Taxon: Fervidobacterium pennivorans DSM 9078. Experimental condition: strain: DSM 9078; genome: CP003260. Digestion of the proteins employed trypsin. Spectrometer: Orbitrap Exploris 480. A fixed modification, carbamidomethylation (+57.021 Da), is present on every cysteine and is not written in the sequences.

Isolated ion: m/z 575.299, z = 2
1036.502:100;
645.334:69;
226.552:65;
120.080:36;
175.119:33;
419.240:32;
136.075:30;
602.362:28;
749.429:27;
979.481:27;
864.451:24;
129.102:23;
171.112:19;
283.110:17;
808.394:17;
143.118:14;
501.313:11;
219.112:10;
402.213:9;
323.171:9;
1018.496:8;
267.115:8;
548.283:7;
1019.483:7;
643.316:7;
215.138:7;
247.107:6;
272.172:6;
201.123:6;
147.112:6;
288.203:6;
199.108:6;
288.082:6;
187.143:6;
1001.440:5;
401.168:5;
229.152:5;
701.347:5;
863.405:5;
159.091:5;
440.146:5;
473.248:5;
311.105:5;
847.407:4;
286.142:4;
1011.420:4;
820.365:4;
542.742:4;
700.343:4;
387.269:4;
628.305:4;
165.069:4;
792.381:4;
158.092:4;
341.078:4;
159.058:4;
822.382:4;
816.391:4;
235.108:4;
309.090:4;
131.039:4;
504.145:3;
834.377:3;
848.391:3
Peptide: IGDDFTNVIR
P(correct): 0.80
Alternatives: IGDDFTNVLR, 0.15
Mass alone cannot separate the I and L versions.
Identified fragments, taking the likeliest candidate: 120.080 -> imm(F); 143.118 -> a2; 158.092 -> y1-NH3; 171.112 -> b2; 175.119 -> y1; 286.142 -> b3; 288.082 -> internal GDD; 288.203 -> y2; 387.269 -> y3; 401.168 -> b4; 501.313 -> y4; 602.362 -> y5; 749.429 -> y6; 864.451 -> y7; 979.481 -> y8; 1018.496 -> y9-H2O; 1019.483 -> y9-NH3; 1036.502 -> y9